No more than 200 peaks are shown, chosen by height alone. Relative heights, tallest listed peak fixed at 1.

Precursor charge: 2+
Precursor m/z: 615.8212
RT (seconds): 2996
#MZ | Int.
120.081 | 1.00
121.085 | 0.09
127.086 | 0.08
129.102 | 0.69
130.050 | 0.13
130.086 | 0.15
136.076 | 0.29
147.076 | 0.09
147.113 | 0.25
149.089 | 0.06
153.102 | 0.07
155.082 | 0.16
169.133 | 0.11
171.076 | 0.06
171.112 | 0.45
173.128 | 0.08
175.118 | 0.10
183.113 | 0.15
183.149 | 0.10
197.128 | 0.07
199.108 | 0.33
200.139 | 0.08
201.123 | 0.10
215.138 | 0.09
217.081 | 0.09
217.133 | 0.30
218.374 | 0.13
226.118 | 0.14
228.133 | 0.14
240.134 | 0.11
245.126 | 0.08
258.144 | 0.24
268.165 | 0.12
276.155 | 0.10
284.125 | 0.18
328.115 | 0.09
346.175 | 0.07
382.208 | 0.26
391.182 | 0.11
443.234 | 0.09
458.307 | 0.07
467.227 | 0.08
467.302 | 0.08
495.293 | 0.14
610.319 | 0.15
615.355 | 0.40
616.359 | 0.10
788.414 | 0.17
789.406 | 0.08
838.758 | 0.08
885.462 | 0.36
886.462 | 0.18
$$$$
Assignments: imm(F) at 120.08 | y1-H2O at 129.10 | a2 at 171.11 | y8 at 885.46 | b2 at 199.11 | PF-CO internal at 217.13 | PGLN internal at 382.21 | y1 at 147.11 | y2-H2O at 258.14 | y8 isotope at 886.46 | y7 at 788.41 | PG internal at 155.08 | PGLNID internal at 610.32 | y1-NH3 at 130.09 | PGLNI internal at 495.29 | LN internal at 228.13 | PGL internal at 268.17 | y3 at 391.18 | y2 at 276.16 | imm(F) isotope at 121.09 | LN-CO internal at 200.14 | PF internal at 245.13 | PG-CO internal at 127.09 | b3 at 346.18
Candidate: TPFPGLNIDEK, very high, 99%
Formula: C56H87N13O18; Intensity explained: 64%; Cleavages seen: 6 of 10; Precursor neutral mass: 1229.628 Da

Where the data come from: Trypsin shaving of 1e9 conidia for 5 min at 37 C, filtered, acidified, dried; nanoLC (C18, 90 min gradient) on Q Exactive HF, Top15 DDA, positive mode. Proteins were proteolysed with trypsin. Instrument for these spectra: Q Exactive HF.